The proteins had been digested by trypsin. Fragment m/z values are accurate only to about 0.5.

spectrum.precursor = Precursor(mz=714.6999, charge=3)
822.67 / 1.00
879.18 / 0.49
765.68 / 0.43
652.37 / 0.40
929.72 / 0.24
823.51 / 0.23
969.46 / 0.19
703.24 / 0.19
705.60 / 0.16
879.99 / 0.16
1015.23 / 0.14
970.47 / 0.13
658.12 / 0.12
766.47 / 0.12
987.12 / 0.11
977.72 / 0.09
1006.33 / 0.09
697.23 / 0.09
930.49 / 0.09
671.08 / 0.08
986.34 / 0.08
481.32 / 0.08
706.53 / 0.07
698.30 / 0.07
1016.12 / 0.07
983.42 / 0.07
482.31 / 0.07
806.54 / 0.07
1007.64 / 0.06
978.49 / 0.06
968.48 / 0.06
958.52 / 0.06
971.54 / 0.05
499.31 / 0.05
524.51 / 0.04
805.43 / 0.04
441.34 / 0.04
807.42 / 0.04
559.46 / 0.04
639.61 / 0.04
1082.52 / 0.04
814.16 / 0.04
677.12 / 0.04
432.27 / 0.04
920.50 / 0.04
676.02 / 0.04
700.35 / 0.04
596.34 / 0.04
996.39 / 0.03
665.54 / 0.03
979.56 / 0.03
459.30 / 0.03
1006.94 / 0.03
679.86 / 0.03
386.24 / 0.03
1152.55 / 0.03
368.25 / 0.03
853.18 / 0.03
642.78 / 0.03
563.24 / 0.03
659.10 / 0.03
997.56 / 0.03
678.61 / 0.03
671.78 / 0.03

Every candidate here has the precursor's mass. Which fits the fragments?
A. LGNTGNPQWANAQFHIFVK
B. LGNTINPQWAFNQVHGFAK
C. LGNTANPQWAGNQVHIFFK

B - LGNTINPQWAFNQVHGFAK. The number of matched b and y ions is 7 for A, 12 for B and 7 for C.

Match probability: 99%
Annotation: {"y9++": 524.51, "y13++": 765.68, "y14++": 822.67, "y15++": 879.18, "y16++": 929.72, "y17++": 986.34, "y18++": 1015.23, "b4": 386.24, "b5": 499.31, "y17-H2O++": 977.72, "b5-H2O": 481.32, "b6-NH3": 596.34, "y17+++ or y6": 658.12}